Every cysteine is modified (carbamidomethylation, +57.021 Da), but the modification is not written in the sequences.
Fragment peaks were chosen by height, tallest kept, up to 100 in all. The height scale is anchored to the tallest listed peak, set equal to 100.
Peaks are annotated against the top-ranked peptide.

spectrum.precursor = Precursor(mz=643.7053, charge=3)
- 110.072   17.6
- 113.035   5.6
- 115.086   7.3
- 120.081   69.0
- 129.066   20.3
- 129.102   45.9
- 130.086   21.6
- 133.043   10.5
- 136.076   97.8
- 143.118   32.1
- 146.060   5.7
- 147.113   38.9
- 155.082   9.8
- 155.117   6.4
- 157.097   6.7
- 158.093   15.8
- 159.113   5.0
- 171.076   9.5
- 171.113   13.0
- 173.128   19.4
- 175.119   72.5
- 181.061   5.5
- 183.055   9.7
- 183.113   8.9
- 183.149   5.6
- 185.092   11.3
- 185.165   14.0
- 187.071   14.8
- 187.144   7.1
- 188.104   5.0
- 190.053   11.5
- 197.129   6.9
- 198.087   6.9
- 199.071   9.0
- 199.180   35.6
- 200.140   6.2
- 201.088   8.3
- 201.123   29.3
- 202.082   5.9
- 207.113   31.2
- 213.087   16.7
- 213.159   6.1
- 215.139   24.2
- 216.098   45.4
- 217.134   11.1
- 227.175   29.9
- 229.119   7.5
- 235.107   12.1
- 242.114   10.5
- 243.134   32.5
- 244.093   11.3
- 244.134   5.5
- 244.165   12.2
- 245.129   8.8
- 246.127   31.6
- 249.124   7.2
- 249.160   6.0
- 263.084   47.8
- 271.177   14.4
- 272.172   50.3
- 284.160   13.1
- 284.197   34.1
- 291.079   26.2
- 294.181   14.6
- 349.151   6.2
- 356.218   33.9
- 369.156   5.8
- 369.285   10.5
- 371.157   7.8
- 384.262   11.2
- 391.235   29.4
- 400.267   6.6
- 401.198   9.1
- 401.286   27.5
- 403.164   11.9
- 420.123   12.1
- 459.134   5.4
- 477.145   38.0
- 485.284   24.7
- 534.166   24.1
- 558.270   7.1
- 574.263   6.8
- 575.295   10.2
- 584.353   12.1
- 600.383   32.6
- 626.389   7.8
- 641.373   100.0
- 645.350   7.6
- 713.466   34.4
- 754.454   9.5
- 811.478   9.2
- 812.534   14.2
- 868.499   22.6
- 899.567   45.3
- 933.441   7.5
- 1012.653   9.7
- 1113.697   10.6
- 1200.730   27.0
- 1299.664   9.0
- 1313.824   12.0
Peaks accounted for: 129.102 [y1-H2O], 130.086 [y1-NH3], 147.113 [y1], 188.104 [a2], 198.087 [b2-H2O], 199.071 [b2-NH3], 216.098 [b2], 244.165 [y2], 400.267 [y3], 600.383 [y5], 713.466 [y6], 812.534 [y7], 899.567 [y8], 1012.653 [y9], 1113.697 [y10], 1200.730 [y11], 1313.824 [y12]
Peptide: TNAETVLSTLSVLSIRPK, 99%
Mods: none
Molecular formula: C84H149N23O28
Monoisotopic mass: 1928.0942 Da
Mass error: -0.1 ppm
Share of listed intensity explained: 20%
Bond coverage: 12 of 17
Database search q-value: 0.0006
Measured neutral mass: 1928.094 Da
Order taken from the database: T1-N2, A3-V6, S14-I15

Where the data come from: The study covers Spodoptera frugiperda and Trichoplusia ni. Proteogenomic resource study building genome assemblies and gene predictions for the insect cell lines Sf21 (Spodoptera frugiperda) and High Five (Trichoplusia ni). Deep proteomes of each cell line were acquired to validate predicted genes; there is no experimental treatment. Experimental condition: strain: Sf21; material: cells; extract: tryptic peptides, high pH reversed-phase prefractionated; method: MaxQuant Andromeda peak list, HCD FTMS. Proteins were digested with trypsin. The software merged each recognised isotope cluster into one peak at charge 1.